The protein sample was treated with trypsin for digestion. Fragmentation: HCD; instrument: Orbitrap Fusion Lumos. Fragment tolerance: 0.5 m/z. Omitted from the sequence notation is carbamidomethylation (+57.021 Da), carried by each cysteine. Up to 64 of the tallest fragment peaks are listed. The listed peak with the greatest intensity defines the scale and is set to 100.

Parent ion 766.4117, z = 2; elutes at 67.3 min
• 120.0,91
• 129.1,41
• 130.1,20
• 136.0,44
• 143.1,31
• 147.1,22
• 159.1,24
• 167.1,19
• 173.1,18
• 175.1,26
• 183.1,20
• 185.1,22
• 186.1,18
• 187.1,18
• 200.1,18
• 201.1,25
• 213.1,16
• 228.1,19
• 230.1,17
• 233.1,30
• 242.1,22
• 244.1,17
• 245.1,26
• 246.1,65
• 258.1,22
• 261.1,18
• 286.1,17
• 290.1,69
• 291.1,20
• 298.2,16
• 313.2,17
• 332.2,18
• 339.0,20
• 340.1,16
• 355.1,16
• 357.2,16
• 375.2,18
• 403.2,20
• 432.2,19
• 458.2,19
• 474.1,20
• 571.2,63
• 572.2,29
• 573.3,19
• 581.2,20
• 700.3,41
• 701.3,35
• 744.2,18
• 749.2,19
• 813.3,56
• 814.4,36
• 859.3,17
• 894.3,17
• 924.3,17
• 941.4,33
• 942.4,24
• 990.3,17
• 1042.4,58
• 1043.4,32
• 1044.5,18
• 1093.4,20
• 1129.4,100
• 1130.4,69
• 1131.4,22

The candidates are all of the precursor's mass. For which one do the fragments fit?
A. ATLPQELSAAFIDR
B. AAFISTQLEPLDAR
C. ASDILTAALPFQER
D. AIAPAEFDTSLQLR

B, peptide AAFISTQLEPLDAR.

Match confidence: confident, 99%
Matched peaks:
ion	m/z
y1+	175.1
y2+	246.1
y4+	474.1
y5+	571.2
y6+	700.3
y7+	813.3
y8+	941.4
y9+	1042.4
y10+	1129.4
b2+	143.1
b3+	290.1
b4+	403.2
y2-H2O+	228.1
a4+	375.2
immonium F	120.0
y5+ isotope	572.2
y7+ isotope	814.4
y8+ isotope	942.4
y9+ isotope	1043.4
y10+ isotope	1130.4